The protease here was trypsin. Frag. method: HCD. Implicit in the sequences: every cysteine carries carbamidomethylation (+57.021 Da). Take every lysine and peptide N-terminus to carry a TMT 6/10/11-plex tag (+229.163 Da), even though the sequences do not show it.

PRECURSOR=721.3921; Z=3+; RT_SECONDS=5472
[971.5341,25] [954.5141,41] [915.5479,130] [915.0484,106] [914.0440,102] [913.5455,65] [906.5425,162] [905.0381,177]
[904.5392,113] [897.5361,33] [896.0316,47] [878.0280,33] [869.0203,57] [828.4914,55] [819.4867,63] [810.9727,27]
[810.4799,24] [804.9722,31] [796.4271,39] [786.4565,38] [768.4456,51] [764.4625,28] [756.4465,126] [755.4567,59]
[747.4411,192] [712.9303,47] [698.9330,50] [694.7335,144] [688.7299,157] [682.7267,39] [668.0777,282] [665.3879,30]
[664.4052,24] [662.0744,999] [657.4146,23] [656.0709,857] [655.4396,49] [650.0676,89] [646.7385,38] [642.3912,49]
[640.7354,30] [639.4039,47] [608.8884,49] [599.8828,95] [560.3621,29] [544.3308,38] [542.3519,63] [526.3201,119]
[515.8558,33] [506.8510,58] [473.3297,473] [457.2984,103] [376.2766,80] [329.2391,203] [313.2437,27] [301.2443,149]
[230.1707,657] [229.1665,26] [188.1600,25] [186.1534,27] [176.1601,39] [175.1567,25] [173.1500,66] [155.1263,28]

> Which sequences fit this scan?
VQS(+79.97)LEGEKLS(+79.97)PK [0.99]

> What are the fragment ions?
mz,ion
230.17,whole tag
473.33,y_2
329.24,b_1
688.73,parent-H3PO4+++
301.24,a_1
526.32,b_3-H3PO4
457.30,b_2
599.88,y_7-H3PO4++
376.28,y_1
542.35,y_3-H3PO4
506.85,y_5-H3PO4++
768.45,b_5-H3PO4
655.44,y_4-H3PO4
712.93,b_9-H3PO4++
639.40,b_4-H3PO4
954.51,b_7-H3PO4
796.43,b_10-H3PO4++
544.33,int GEK
664.41,y_8-H3PO4++
657.41,int GEKL